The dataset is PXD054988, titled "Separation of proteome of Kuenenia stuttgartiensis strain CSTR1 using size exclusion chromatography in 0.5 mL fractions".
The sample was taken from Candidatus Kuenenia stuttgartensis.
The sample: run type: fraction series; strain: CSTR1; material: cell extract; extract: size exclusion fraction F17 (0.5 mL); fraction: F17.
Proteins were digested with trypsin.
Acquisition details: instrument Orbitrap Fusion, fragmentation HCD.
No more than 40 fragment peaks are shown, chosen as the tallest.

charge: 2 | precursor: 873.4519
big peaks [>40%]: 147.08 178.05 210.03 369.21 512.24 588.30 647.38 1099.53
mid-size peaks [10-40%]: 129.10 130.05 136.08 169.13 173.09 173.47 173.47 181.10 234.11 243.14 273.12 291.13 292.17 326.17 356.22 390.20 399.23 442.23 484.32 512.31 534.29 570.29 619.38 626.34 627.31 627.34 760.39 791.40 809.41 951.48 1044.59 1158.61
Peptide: YKELLPIDGEPTVGSQ, 99%
Mods: none
Calculated monoisotopic mass: 1744.8883 Da
Precursor error: +0.5 ppm
Explained intensity: 56%
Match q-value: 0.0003
Taxon: Kuenenia stuttgartiensis
Fragment matches: y1-NH3 130.05; immonium Y 136.08; y1 147.08; y2 234.11; int. EL 243.14; y3-H2O 273.12; y3 291.13; b2 292.17; int. PID 326.17; int. ELL 356.22; y4 390.20; int. PTVGS 442.23; int. KELL 484.32; int. PIDGE 512.24; b4 534.29; y6-H2O 570.29; y6 588.30; a5 619.38; b5 647.38; y11 1099.53; b10 1158.61